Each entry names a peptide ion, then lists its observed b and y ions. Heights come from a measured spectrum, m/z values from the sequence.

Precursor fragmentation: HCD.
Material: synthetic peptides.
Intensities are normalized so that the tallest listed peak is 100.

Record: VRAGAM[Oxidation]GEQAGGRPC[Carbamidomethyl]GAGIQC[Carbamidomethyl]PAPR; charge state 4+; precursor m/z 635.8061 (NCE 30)
-----
172.11:2% = y3++;
175.12:3% = y1;
220.63:9% = y4++;
256.18:5% = b2;
272.17:8% = y2;
300.65:5% = y5++;
301.66:11% = b6++;
330.17:8% = b7++;
343.21:4% = y3;
364.68:8% = y6++;
394.69:28% = b8++;
440.26:76% = y4;
455.27:18% = b5;
458.72:18% = b9++;
494.24:12% = b10++;
567.26:3% = b18+++;
600.29:42% = y5;
602.31:32% = b6;
629.31:6% = b13++;
642.30:4% = y12++;
659.33:28% = b7;
700.99:4% = b21+++;
728.35:41% = y6;
748.86:9% = y14++;
777.37:94% = y15++;
786.36:5% = b16++;
788.37:32% = b8;
789.37:9% = b24+++;
812.89:100% = y16++;
814.38:16% = y24+++;
821.88:12% = b17++;
850.39:62% = b18++;
876.92:79% = y17++;
898.46:9% = y8;
906.93:30% = b19++;
916.43:5% = b9;
969.95:5% = y19++;
970.96:26% = b20++
-----

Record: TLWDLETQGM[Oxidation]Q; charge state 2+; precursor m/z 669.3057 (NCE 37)
-----
147.08:100% = y1;
215.14:50% = b2;
294.11:33% = y2;
351.13:21% = y3;
516.25:18% = b4;
580.24:13% = y5;
758.37:14% = b6
-----

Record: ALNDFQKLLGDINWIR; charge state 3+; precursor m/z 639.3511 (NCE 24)
-----
175.12:7% = y1;
185.13:37% = b2;
237.64:1% = y3++;
288.20:7% = y2;
294.67:2% = y4++;
299.17:7% = b3;
351.21:4% = y5++;
408.72:1% = y6++;
409.21:8% = b7++;
414.20:8% = b4;
437.23:4% = y7++;
465.76:19% = b8++;
474.28:11% = y3;
493.77:9% = y8++;
522.30:10% = b9++;
550.32:2% = y9++;
550.81:3% = b10++;
561.27:3% = b5;
588.33:40% = y4;
608.32:14% = b11++;
614.36:7% = y10++;
664.86:2% = b12++;
678.39:8% = y11++;
689.33:6% = b6;
701.41:13% = y5;
721.89:2% = b13++;
751.93:19% = y12++;
809.44:23% = y13++;
814.93:3% = b14++;
816.44:12% = y6;
817.42:18% = b7;
866.46:100% = y14++;
871.47:1% = b15++;
873.46:81% = y7;
923.00:2% = y15++;
930.50:27% = b8;
986.54:14% = y8;
1043.59:4% = b9;
1099.63:3% = y9;
1100.61:3% = b10;
1215.64:5% = b11;
1227.72:1% = y10;
1328.72:1% = b12
-----

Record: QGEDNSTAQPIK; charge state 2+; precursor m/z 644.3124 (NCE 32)
-----
147.11:29% = y1;
186.09:10% = b2;
260.20:7% = y2;
315.13:6% = b3;
357.25:100% = y3;
429.74:1% = y8++;
430.16:2% = b4;
485.31:6% = y4;
544.20:1% = b5;
556.35:17% = y5;
631.23:1% = b6;
657.39:21% = y6;
732.28:1% = b7;
744.43:27% = y7;
803.32:2% = b8;
858.47:17% = y8;
931.38:2% = b9;
973.49:14% = y9;
1102.54:7% = y10;
1141.51:1% = b11;
1159.56:9% = y11
-----

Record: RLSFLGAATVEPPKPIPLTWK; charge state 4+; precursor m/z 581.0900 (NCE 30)
-----
147.11:14% = y1;
309.19:5% = b5++;
322.69:5% = y5++;
333.19:12% = y2;
337.70:9% = b6++;
357.22:5% = b3;
373.22:7% = b7++;
427.76:4% = y7++;
434.24:7% = y3;
459.26:5% = b9++;
504.29:87% = b4;
540.33:4% = y9++;
588.86:100% = y10++;
617.38:26% = b5;
644.38:50% = y5;
653.38:14% = y11++;
674.40:64% = b6;
702.92:18% = y12++;
745.44:40% = b7;
753.44:44% = y13++;
788.96:30% = y14++;
816.47:15% = b8;
824.48:5% = y15++;
852.99:23% = y16++;
854.51:19% = y7;
917.52:5% = b9;
1079.66:5% = y9;
1176.71:16% = y10;
1305.76:3% = y11
-----

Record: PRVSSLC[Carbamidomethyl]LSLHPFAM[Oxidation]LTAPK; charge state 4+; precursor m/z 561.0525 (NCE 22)
-----
147.11:5% = y1;
244.17:7% = y2;
264.15:3% = b5++;
315.20:3% = y3;
320.69:18% = b6++;
400.71:30% = b7++;
457.25:12% = b8++;
481.27:9% = y13+++;
496.27:12% = y9++;
500.77:5% = b9++;
527.29:44% = b5;
534.61:33% = y14+++;
557.31:19% = b10++;
564.80:10% = y10++;
571.63:6% = b15+++;
572.31:9% = y15+++;
621.34:14% = y11++;
625.84:8% = b11++;
630.33:4% = y17+++;
640.38:47% = b6;
664.86:81% = y12++;
676.37:7% = y6;
721.40:100% = y13++;
747.41:4% = y7;
800.41:16% = b7;
801.41:74% = y14++;
856.93:4% = b15++;
991.53:11% = y9
-----

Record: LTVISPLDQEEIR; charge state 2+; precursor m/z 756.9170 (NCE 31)
-----
175.12:7% = y1;
215.14:16% = b2;
288.20:7% = y2;
314.21:17% = b3;
417.25:3% = y3;
427.29:4% = b4;
500.26:27% = y8++;
514.32:4% = b5;
543.77:12% = y9++;
546.29:2% = y4;
600.32:1% = y10++;
674.35:17% = y5;
789.37:10% = y6;
902.46:6% = y7;
999.51:94% = y8;
1086.54:100% = y9;
1199.63:40% = y10;
1298.70:12% = y11;
1399.74:1% = y12
-----